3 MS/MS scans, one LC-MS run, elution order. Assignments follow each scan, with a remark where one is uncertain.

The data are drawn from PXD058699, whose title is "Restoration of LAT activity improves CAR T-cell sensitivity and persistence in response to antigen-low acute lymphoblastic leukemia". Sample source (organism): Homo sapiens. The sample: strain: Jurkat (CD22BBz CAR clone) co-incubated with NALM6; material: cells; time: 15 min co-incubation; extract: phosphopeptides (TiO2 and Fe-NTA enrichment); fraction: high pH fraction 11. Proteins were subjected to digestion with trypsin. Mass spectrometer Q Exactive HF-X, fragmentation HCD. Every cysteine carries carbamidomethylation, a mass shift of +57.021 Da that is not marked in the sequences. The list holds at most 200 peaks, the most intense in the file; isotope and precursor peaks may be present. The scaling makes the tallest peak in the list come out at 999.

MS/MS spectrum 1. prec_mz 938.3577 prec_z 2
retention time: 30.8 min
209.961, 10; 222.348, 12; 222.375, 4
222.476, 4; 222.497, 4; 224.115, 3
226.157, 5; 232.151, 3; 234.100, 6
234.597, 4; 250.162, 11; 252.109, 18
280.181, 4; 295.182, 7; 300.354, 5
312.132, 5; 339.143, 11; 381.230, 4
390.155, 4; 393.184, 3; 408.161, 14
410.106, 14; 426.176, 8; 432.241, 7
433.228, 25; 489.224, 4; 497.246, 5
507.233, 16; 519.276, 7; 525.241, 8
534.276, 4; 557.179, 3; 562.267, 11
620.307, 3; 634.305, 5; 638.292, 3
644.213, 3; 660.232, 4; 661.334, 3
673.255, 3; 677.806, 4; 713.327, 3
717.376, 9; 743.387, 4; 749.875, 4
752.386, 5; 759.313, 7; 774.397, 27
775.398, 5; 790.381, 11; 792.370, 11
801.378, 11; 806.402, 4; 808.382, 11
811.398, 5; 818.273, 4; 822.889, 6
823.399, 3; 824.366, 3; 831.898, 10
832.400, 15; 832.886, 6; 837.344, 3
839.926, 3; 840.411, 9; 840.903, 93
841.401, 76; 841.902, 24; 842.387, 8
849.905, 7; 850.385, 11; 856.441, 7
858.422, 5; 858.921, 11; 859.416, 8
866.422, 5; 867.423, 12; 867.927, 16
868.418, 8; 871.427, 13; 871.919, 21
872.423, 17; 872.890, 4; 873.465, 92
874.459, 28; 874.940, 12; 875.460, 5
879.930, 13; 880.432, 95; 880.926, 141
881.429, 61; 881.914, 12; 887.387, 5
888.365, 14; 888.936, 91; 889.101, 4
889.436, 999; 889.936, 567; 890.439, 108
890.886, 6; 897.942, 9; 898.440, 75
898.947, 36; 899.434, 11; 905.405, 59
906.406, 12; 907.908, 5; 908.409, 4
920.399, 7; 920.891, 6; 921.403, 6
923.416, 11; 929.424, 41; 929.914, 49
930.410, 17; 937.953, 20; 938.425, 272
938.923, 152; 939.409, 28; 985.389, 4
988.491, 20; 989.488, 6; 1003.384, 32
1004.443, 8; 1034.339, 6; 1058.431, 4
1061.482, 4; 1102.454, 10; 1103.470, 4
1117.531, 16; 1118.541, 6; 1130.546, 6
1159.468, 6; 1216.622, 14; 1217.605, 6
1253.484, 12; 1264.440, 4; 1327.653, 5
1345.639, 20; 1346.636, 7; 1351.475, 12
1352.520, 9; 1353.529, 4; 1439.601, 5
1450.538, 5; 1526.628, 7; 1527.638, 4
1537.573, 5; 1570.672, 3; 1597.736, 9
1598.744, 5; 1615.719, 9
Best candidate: GGHSSVSTESESSSFHS[+79.9663]S
Confidence: less likely, 30%
Other possibilities: GGHSSVSTESESSSFHSS[+79.9663] (less likely, 20%); something else (about even, 50%)
Labelled peaks, assuming the first: y3 = 410.11 | y4 = 557.18 | y5 = 644.21 | y7 = 818.27 | y9 = 1034.34 | y11 = 1264.44 | y12 = 1351.48 | y13 = 1450.54 | y14 = 1537.57 | b3 = 252.11 | b4 = 339.14 | b5 = 426.18 | b6 = 525.24 | b8 = 713.33 | b11 = 1058.43 | y3-H3PO4 = 312.13 | y12-H3PO4 = 1253.48 | y14-H3PO4 = 1439.60 | y15-H3PO4 = 1526.63 | b3-H2O = 234.10 | b5-H2O = 408.16 | b6-H2O = 507.23 | b9-H2O = 824.37 | a3 = 224.12 | a6 = 497.25 | y15-H3PO4 isotope = 1527.64

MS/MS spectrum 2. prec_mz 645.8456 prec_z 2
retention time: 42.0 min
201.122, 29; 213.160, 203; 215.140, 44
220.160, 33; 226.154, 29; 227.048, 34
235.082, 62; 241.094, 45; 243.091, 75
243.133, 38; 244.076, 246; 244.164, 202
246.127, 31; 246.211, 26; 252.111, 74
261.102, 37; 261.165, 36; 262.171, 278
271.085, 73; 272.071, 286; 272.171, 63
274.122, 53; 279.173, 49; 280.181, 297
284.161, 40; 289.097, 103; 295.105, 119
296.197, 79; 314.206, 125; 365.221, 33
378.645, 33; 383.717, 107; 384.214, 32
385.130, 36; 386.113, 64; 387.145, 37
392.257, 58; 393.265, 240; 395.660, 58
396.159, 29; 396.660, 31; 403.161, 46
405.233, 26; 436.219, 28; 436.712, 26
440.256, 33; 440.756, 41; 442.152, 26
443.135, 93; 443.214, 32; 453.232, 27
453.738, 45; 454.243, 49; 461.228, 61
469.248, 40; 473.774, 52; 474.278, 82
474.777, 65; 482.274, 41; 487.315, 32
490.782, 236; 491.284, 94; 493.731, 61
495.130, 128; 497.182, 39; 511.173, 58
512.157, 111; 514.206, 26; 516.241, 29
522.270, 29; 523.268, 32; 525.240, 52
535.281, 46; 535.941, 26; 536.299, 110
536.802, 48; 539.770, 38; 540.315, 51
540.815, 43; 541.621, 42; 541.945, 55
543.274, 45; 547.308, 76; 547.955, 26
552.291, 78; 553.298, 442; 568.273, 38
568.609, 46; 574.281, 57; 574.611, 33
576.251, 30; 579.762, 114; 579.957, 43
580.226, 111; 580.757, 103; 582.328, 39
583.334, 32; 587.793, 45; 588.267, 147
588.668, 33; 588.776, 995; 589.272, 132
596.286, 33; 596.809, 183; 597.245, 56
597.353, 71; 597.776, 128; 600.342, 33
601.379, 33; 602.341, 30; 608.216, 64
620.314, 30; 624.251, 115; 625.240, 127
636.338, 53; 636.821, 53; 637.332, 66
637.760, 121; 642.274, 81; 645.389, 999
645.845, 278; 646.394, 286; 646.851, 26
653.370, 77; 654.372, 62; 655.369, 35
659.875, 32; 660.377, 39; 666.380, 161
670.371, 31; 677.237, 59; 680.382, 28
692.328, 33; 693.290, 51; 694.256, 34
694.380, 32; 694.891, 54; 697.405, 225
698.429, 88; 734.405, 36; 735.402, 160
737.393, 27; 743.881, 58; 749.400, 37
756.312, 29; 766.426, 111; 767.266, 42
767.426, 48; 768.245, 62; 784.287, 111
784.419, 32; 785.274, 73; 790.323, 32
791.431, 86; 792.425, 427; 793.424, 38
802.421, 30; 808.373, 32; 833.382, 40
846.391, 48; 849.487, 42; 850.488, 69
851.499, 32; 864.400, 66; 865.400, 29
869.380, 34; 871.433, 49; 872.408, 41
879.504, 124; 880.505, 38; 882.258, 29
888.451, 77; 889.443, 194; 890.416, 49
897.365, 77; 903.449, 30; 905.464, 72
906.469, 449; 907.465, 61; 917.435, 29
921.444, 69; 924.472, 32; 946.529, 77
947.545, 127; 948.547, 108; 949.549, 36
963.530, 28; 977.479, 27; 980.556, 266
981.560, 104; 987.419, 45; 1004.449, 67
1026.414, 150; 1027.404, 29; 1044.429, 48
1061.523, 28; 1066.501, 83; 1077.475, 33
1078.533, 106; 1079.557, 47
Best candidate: LVTIS[+79.9663]PNNKPK
Confidence: almost certain, 99%
Other possibilities: none found
Labelled peaks: y2 = 244.16 | y5 = 600.34 | y6 = 697.41 | y7 = 864.40 | y8 = 977.48 | y9 = 1078.53 | y9++ = 539.77 | b2 = 213.16 | b3 = 314.21 | y2-H2O = 226.15 | y6-NH3 = 680.38 | y7-H3PO4 = 766.43 | y7-H2O = 846.39 | y7-H3PO4++ = 383.72 | y8-H3PO4 = 879.50 | y8-H3PO4++ = 440.26 | y9-H3PO4 = 980.56 | y9-NH3 = 1061.52 | y9-H3PO4++ = 490.78 | y10-H3PO4++ = 540.32 | b3-H2O = 296.20 | precursor-NH3++ = 637.33 | precursor++ = 645.85 | y7-H3PO4++ isotope = 384.21 | y9-H3PO4++ isotope = 491.28 | y10-H3PO4++ isotope = 540.82 | y7-H3PO4 isotope = 767.43 | y7 isotope = 865.40 | y8-H3PO4 isotope = 880.51 | y9-H3PO4 isotope = 981.56

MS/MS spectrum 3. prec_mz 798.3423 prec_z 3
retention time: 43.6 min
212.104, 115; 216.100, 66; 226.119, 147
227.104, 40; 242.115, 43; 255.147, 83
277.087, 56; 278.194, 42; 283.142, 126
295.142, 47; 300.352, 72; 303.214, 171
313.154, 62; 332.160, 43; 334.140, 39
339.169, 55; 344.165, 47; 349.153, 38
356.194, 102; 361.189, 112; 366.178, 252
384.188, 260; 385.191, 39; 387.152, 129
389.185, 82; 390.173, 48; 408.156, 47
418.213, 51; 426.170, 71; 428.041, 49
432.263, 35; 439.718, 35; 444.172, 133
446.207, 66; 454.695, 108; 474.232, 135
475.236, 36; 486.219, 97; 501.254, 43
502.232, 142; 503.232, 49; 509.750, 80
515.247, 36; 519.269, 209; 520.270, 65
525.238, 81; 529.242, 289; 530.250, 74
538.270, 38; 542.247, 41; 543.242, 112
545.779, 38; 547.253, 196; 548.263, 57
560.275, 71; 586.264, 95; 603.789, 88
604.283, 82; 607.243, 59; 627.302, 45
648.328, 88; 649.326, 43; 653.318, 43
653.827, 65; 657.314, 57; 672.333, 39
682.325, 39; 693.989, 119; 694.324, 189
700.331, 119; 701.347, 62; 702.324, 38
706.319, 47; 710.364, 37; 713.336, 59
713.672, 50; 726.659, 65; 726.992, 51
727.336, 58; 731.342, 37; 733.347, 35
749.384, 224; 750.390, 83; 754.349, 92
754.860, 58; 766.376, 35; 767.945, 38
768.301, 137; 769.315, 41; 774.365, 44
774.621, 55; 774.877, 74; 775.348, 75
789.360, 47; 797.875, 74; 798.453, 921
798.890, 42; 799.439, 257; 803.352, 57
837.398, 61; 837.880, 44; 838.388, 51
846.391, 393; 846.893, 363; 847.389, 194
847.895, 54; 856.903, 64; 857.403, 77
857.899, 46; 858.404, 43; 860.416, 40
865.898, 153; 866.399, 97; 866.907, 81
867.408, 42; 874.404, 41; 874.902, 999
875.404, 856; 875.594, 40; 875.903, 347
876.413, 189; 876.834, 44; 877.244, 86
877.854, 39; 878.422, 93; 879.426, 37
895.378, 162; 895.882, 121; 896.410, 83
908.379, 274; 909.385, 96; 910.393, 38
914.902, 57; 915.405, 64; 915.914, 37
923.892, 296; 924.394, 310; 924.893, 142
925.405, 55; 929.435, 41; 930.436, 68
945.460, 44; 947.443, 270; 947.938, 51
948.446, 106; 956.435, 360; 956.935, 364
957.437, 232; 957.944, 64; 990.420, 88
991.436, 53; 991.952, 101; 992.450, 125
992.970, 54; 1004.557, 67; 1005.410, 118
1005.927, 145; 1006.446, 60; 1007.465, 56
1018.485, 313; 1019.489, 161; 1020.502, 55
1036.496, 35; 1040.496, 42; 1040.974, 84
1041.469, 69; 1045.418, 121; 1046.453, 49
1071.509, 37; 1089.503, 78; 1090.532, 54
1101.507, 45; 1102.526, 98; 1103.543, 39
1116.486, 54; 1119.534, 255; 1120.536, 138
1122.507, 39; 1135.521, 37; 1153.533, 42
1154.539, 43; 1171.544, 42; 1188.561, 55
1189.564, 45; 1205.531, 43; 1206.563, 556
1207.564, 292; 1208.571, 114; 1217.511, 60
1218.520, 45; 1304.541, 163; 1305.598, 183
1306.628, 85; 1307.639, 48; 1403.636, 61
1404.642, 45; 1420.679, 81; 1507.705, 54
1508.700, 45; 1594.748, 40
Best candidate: TGGPAYGPSSDVSTAS[+79.9663]ETESEKR
Confidence: almost certain, 99%
Other possibilities: none found
Labelled peaks: y2 = 303.21 | y3 = 432.26 | y5 = 648.33 | y6 = 749.38 | y7 = 878.42 | y7++ = 439.72 | y8 = 1045.42 | y10 = 1217.51 | y11 = 1304.54 | y14++ = 803.35 | y16++ = 895.38 | y17++ = 923.89 | y18++ = 1005.41 | b3 = 216.10 | b4 = 313.15 | b5 = 384.19 | b6 = 547.25 | b7 = 604.28 | b11 = 990.42 | b12 = 1089.50 | y7-H2O = 860.42 | y8-H3PO4 = 947.44 | y8-H3PO4++ = 474.23 | y9-H3PO4 = 1018.49 | y9-H3PO4++ = 509.75 | y10-H3PO4 = 1119.53 | y10-H3PO4++ = 560.28 | y11-H3PO4 = 1206.56 | y11-H3PO4++ = 603.79 | y12-H3PO4++ = 653.32 | y13-H3PO4 = 1420.68 | y14-H3PO4 = 1507.71 | y14-H3PO4++ = 754.35 | y15-H3PO4 = 1594.75 | y16-H3PO4++ = 846.39 | y17-H3PO4++ = 874.90 | y17-H2O++ = 914.90 | y18-H3PO4++ = 956.44 | y19-H3PO4++ = 991.95 | y20-H3PO4++ = 1040.50 | b4-H2O = 295.14 | b5-H2O = 366.18 | b6-H2O = 529.24 | b7-H2O = 586.26 | a5 = 356.19 | int. GGP = 212.10 | int. GPA = 226.12 | int. GPS = 242.12 | int. GGPA = 283.14 | int. PAY = 332.16 | int. PSSD = 387.15 | int. GPAY = 389.19 | int. PSSDV = 486.22 | b5 isotope = 385.19 | b6-H2O isotope = 530.25 | y5 isotope = 649.33 | y6 isotope = 750.39 | y16-H3PO4++ isotope = 846.89 | y16-H3PO4++ 2nd isotope = 847.39 | y16-H3PO4++ 3rd isotope = 847.90 | y17-H3PO4++ isotope = 875.40 | y17-H3PO4++ 2nd isotope = 875.90 | y17-H3PO4++ 3rd isotope = 876.41 | y7 isotope = 879.43 | y16++ isotope = 895.88 | y17-H2O++ isotope = 915.41 | y17-H2O++ 2nd isotope = 915.91 | y17++ isotope = 924.39 | y17++ 2nd isotope = 924.89 | y8-H3PO4 isotope = 948.45 | y18-H3PO4++ isotope = 956.94 | y18-H3PO4++ 2nd isotope = 957.44 | y18-H3PO4++ 3rd isotope = 957.94 | y19-H3PO4++ isotope = 992.45 | y9-H3PO4 isotope = 1019.49 | y9-H3PO4 2nd isotope = 1020.50 | y10-H3PO4 isotope = 1120.54 | y11-H3PO4 isotope = 1207.56 | y11-H3PO4 2nd isotope = 1208.57 | y10 isotope = 1218.52 | y14-H3PO4 isotope = 1508.70